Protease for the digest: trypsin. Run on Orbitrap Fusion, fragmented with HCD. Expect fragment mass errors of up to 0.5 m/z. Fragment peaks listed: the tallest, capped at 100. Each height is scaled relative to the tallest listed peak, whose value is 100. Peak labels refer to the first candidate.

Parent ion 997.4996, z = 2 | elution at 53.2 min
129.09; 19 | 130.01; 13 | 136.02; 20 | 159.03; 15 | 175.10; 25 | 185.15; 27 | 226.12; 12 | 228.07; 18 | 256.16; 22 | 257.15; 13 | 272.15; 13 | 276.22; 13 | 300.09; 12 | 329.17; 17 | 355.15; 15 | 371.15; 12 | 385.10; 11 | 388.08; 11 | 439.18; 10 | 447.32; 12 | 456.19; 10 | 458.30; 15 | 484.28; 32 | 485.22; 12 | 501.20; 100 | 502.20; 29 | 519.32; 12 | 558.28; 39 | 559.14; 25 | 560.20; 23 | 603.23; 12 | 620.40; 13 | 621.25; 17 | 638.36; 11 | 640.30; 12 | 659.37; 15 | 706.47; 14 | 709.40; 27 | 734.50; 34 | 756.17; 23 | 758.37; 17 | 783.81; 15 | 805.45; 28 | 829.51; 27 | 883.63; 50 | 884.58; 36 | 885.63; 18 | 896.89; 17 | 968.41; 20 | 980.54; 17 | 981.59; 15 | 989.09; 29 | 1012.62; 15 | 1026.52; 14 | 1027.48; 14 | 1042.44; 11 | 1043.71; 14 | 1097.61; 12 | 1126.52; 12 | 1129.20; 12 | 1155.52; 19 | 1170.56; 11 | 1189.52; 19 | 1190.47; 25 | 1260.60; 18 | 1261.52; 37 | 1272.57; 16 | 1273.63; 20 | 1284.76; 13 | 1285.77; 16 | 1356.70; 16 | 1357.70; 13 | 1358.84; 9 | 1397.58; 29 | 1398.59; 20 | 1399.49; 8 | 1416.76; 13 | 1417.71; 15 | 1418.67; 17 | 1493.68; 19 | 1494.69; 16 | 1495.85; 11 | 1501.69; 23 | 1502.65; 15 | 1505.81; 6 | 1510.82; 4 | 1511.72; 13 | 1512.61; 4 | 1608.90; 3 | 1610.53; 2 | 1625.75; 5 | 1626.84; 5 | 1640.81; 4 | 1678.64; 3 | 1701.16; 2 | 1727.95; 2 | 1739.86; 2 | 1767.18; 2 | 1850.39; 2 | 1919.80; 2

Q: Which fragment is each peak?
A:
* 129.09 = y1-H2O
* 136.02 = Imm-Y
* 159.03 = Imm-W
* 185.15 = b2
* 228.07 = a3
* 256.16 = b3
* 276.22 = y2
* 456.19 = a5
* 484.28 = b5
* 485.22 = b5 M+1
* 501.20 = y4
* 502.20 = y4 M+1
* 638.36 = y5
* 706.47 = a7
* 709.40 = y6
* 734.50 = b7
* 805.45 = b8
* 968.41 = b9
* 1026.52 = y8
* 1189.52 = y9
* 1260.60 = y10
* 1285.77 = b11
* 1356.70 = b12
* 1357.70 = b12 M+1
* 1397.58 = y11
* 1398.59 = y11 M+1
* 1493.68 = b13 or y12-NH3
* 1510.82 = y12
* 1608.90 = y13-NH3
* 1625.75 = y13
* 1626.84 = y13 M+1

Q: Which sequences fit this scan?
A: LAALDLHAYWMAHPQEK
Estimated confidence: 99%
Close rivals: nothing close

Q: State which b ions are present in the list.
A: b2, b3, b5, b7, b8, b9, b11 and b12.